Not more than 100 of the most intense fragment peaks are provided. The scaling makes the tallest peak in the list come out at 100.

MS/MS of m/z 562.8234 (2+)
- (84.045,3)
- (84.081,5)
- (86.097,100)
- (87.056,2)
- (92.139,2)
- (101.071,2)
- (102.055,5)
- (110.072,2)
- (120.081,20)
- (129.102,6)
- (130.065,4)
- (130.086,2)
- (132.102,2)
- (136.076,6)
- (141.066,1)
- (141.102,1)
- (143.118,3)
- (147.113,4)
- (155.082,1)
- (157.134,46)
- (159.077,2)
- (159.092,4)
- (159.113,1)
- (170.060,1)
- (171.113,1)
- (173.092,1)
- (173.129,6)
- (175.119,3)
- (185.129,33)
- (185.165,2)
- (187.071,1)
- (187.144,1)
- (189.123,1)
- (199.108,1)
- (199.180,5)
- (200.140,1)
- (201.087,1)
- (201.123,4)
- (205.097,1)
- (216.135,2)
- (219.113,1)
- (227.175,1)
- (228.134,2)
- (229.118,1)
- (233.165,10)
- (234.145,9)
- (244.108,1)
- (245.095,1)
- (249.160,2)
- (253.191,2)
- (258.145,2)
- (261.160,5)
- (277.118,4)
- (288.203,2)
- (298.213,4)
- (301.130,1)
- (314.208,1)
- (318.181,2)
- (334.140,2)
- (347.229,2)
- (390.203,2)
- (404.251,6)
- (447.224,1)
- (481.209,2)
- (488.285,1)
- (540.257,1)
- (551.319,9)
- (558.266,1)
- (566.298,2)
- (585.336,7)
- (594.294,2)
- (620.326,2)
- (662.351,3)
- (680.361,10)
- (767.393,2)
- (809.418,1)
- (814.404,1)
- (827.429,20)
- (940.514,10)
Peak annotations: 147.113 (y1 +K), 234.145 (y2 +S), 347.229 (y3 +L), 404.251 (y4 +G), 551.319 (y5 +F), 680.361 (y6 +E), 827.429 (y7 +F), 940.514 (y8 +L), 185.129 (b2 +AL), 298.213 (b3 +L), 129.102 (y1-H2O), 130.086 (y1-NH3), 216.135 (y2-H2O), 662.351 (y6-H2O), 809.418 (y7-H2O), 157.134 (a2), 143.118 (int. GL-CO), 171.113 (int. GL), 199.180 (int. LL-CO), 205.097 (int. FG), 227.175 (int. LL), 233.165 (int. LF-CO), 258.145 (int. GLS), 261.160 (int. LF), 277.118 (int. FE), 318.181 (int. FGL), 334.140 (int. EFG), 390.203 (int. LFE), 447.224 (int. EFGL), 481.209 (int. FEFG), 84.045 (imm E-H2O), 84.081 (imm K-NH3), 86.097 (imm L/I), 102.055 (imm E), 120.081 (imm F)
Candidates, best first:
#1 ALLFEFGLSK	confident, 99%
PTMs: none | Chemical formula: C55H85N11O14 | Mass error: +4.0 ppm | Protein: UDP-N-acetylglucosamine 2-epimerase (non-hydrolyzing) (Cthe_2601, A3DIM2) | Organism: Acetivibrio thermocellus | Precursor neutral mass: 1123.632 Da | Order taken from the database: A1-L2
Probable second peptide in the scan: TVLFINLANDPAIER, charge 3, m/z 562.65; its peaks: 175.119 (y1), 201.123 (b2), 314.208 (b3), 488.285 (y4), 585.336 (y5), 814.404 (y7)

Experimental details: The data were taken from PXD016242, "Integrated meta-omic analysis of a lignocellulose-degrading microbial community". Proteins were digested with trypsin. Instrument and fragmentation method: Q Exactive, HCD.